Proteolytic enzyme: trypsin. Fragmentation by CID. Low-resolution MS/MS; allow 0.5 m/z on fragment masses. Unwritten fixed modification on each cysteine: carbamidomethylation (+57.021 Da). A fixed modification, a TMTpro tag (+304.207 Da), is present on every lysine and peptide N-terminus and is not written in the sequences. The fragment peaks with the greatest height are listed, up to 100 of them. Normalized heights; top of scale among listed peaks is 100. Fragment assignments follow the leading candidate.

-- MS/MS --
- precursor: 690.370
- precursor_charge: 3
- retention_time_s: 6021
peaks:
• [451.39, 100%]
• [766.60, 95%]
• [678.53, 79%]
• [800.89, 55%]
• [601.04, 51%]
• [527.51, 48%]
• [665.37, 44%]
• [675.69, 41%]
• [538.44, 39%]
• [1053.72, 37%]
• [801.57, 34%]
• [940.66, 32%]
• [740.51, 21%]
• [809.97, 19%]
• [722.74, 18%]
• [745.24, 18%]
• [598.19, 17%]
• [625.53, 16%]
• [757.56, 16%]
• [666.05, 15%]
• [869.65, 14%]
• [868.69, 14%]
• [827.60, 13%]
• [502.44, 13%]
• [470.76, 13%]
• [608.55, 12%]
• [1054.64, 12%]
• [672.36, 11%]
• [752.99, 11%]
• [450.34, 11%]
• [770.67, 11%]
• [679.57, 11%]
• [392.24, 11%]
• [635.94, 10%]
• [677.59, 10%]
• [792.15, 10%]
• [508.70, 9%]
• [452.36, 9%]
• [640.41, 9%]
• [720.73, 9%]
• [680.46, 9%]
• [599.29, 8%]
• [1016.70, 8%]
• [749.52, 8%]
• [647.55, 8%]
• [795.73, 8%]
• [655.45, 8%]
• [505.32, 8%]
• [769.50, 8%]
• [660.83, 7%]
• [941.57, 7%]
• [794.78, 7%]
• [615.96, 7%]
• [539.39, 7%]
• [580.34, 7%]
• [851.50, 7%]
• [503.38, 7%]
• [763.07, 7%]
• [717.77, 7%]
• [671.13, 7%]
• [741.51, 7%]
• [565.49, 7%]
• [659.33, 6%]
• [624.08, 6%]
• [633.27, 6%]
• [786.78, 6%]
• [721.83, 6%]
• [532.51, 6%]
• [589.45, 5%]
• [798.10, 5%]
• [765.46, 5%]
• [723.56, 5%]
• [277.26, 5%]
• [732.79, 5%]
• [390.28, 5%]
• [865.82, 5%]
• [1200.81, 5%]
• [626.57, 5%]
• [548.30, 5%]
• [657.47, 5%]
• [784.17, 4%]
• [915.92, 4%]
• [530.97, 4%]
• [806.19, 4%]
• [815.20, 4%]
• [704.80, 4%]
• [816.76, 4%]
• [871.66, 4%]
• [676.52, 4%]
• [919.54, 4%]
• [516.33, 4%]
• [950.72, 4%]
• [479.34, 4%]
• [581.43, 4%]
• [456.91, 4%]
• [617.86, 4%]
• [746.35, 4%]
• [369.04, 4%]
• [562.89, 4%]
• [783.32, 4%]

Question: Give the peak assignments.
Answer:
y1: 451.39
y1 iso1: 452.36
b2-H2O: 502.44
y6++: 508.70
b6++: 527.51
y2: 538.44
y2 iso1: 539.39
y7++: 565.49
b7++: 601.04
y3-NH3: 608.55
y3: 625.53
y3 iso1: 626.57
b8++: 665.37
y4: 740.51
y4 iso1: 741.51
b10-H2O++: 757.56
b10++: 766.60
b11++: 809.97
b4: 827.60
y5: 869.65
b5: 940.66
b5 iso1: 941.57
y6: 1016.70
b6: 1053.72
b6 iso1: 1054.64
b7: 1200.81

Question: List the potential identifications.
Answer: QSCFIIFEDSSK
Estimated probability: 99%

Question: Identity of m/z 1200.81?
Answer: At m/z 1200.81 the ion is b7, which denotes the first 7 residues (QSCFIIF), charge 1+.

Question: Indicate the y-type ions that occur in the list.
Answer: y1, y2, y3, y4, y5, y6 and y7.